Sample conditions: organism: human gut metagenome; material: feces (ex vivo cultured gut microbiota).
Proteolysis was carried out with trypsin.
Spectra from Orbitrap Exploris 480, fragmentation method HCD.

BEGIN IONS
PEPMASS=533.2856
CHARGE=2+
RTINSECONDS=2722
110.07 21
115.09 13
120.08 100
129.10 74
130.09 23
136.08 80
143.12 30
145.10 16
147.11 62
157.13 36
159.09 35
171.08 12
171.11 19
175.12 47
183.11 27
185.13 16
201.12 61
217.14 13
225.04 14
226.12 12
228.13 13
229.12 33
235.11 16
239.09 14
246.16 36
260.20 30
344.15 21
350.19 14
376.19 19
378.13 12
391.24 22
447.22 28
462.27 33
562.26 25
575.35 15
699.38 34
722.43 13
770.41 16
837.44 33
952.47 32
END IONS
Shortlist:
- LDDFIAMIK: high, 99%
Modified residues: none
Calculated monoisotopic mass: 1064.5576 Da
Error: -0.9 ppm
Intensity explained: 57%
Bonds covered: 8 of 8
Residues whose order the peaks leave open: none
Annotation: 120.08 immonium F | 129.10 y1-H2O+ | 130.09 y1-NH3+ | 147.11 y1+ | 157.13 int. IA-CO | 185.13 int. IA | 201.12 a2+ | 229.12 b2+ | 260.20 y2+ | 344.15 b3+ | 376.19 int. DFI | 378.13 int. DDF | 391.24 y3+ | 447.22 int. DFIA | 462.27 y4+ | 575.35 y5+ | 722.43 y6+ | 837.44 y7+ | 952.47 y8+